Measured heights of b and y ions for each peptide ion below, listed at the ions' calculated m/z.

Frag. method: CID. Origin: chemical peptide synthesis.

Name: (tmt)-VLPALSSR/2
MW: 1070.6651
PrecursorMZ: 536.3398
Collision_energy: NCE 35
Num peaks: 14
175.119 13 y1
231.637 5 y4 2+
262.151 4 y2
329.239 74 b1
349.183 3 y3
442.323 79 b2
462.267 4 y4
539.375 2 b3
610.413 47 b4
630.357 100 y6
723.497 47 b5
743.441 76 y7
810.529 23 b6
897.561 15 b7

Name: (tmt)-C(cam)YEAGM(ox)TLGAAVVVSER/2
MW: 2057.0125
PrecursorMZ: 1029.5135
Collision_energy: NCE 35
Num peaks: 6
682.307 100 b3
753.344 33 b4
887.495 67 y9
1000.579 67 y10
1101.626 33 y11
1376.720 33 y14

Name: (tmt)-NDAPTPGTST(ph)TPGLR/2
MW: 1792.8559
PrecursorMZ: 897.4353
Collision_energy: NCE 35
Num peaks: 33
288.203 1 y2
344.213 9 b1
345.224 9 y3
406.189 2 y7 2+
442.277 54 y4
456.713 1 y8 2+
459.240 100 b2
485.224 1 y9 2+
530.277 33 b3
533.750 8 y10 2+
543.325 81 y5
584.274 7 y11 2+
627.330 8 b4
632.800 6 y12 2+
668.319 2 y13 2+
724.339 4 y6
725.832 5 y14 2+
728.378 45 b5
811.371 12 y7
825.430 20 b6
882.452 16 b7
969.440 13 y9
983.500 9 b8
1066.493 34 y10
1070.532 5 b9
1167.541 10 y11
1251.546 4 b10
1264.593 18 y12
1335.630 45 y13
1352.593 6 b11
1449.646 3 b12
1450.657 6 y14
1619.752 7 b14

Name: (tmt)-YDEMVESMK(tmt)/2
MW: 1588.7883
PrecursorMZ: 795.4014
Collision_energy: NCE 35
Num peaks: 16
376.276 28 y1
393.234 16 b1
507.316 18 y2
508.260 100 b2
594.348 65 y3
637.303 45 b3
723.391 44 y4
768.344 47 b4
822.459 30 y5
867.412 39 b5
953.500 38 y6
996.455 57 b6
1082.542 75 y7
1083.487 44 b7
1197.569 33 y8
1214.527 10 b8

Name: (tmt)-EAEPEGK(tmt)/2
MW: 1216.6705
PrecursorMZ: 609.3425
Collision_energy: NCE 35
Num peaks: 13
330.200 1 y4 2+
359.213 23 b1
376.276 9 y1
430.250 20 b2
433.297 39 y2
559.292 90 b3
562.340 4 y3
656.345 2 b4
659.393 100 y4
785.388 24 b5
788.435 13 y5
842.409 5 b6
859.472 29 y6

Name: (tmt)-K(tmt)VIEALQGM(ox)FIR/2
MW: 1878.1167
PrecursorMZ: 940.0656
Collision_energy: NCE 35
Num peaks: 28
288.203 3 y2
435.271 8 y3
440.739 1 y7 2+
556.876 9 b6 2+
582.307 3 y4
587.428 100 b1
620.905 19 b7 2+
639.328 11 y5
649.416 29 b8 2+
686.497 61 b2
722.934 31 b9 2+
767.387 13 y6
796.468 29 b10 2+
799.581 56 b3
853.010 31 b11 2+
880.471 57 y7
928.623 57 b4
951.508 29 y8
999.660 32 b5
1080.551 19 y9
1112.744 41 b6
1193.635 23 y10
1240.803 51 b7
1292.703 41 y11
1297.824 15 b8
1444.860 7 b9
1591.928 5 b10
1705.012 21 b11

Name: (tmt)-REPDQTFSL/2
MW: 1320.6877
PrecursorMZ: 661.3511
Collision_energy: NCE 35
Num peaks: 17
219.134 5 y2
364.200 81 b4 2+
366.202 3 y3
386.271 15 b1
428.230 15 b5 2+
478.754 23 b6 2+
515.314 19 b2
552.288 57 b7 2+
595.309 61 y5
612.367 2 b3
710.336 10 y6
727.394 100 b4
807.388 13 y7
855.452 6 b5
956.500 7 b6
1103.568 7 b7
1190.600 1 b8